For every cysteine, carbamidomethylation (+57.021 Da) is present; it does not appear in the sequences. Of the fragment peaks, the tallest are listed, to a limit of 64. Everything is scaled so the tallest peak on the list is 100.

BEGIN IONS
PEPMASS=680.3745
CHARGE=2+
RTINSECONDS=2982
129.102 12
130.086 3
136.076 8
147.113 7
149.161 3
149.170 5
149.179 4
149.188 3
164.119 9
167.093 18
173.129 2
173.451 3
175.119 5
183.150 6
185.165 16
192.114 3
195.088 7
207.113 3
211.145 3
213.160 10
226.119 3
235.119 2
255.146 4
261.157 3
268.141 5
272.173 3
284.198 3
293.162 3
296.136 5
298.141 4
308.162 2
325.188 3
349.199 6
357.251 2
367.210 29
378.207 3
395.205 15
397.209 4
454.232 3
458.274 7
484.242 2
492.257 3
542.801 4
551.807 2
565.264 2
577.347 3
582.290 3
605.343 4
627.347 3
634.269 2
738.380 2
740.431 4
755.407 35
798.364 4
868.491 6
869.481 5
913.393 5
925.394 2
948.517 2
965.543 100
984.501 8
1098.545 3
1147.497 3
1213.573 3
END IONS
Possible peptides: {"VTGHPIPAEVSPR": 0.99}
Modifications: none | Monoisotopic mass: 1358.7306 Da | Precursor mass error: +2.8 ppm | Intensity explained: 63% | Bonds covered: 7 of 12 | Protein match: UDP-glucose 4-epimerase (galE, D5RCY1) | Location: 269-281 | Species: Fusobacterium nucleatum | Order not fixed by the main ion series: V1-G3, P7-E9, V10-S11
Fragment ions: 965.543 y9; 755.407 y7; 367.210 a4; 167.093 int GH-28; 395.205 b4; 458.274 y4; 195.088 int GH; 868.491 y8; 183.150 int PI-28; 296.136 int TGH; 175.119 y1; 298.141 int PAE; 255.146 y2-17; 397.209 int PAEV; 605.343 b6; 542.801 y10-18^2+; 492.257 b5; 378.207 y7^2+; 577.347 a6; 211.145 int PI; 272.173 y2; 738.380 y7-17; 551.807 y10^2+; 484.242 int PAEVS; 235.119 int HP; 948.517 y9-17; 173.129 a2
Likely also present: ELREVLEDNNK, 2+, precursor 679.85. Ions: 147.113 y1; 261.157 y2; 627.347 b5; 740.431 b6; 869.481 b7; 984.501 b8; 1098.545 b9

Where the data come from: The biological material was derived from Fusobacterium nucleatum subsp. nucleatum ATCC 23726. Sample details: strain: ATCC 23726; material: cells; genome: NZ_CP028109.1. Digestion of the proteins employed trypsin. Spectra were acquired by HCD fragmentation; the instrument was Orbitrap Fusion.